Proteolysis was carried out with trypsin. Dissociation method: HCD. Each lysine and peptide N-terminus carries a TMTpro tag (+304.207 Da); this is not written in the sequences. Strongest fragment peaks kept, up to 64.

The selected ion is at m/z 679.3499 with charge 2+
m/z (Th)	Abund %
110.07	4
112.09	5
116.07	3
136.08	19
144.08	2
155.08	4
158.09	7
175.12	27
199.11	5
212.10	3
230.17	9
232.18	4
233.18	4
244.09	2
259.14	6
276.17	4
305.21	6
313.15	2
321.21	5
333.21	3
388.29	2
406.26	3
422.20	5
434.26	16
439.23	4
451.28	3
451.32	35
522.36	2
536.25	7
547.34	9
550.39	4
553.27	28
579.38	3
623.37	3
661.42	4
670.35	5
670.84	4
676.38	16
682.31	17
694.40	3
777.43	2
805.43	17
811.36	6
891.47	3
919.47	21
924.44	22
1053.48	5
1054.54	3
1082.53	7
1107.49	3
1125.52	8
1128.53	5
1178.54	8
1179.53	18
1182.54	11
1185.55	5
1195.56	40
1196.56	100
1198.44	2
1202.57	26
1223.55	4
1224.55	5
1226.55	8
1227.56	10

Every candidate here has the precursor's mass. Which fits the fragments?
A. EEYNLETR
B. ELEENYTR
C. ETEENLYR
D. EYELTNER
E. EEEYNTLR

Answer: B (ELEENYTR). Matched b and y ion counts: 5 for A, 13 for B, 4 for C, 4 for D and 3 for E.

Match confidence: 0.99
Fragment assignments:
112.09: immonium R-NH3
136.08: immonium Y
158.09: y1-NH3
175.12: y1
259.14: y2-NH3
276.17: y2
305.21: whole tag
406.26: a1
422.20: y3-NH3
434.26: b1
439.23: y3
536.25: y4-NH3
547.34: b2
553.27: y4
670.35: prec-H2O++
670.84: prec-NH3++
676.38: b3
682.31: y5
777.43: a4
805.43: b4
811.36: y6
891.47: a5
919.47: b5
924.44: y7
1054.54: a6
1082.53: b6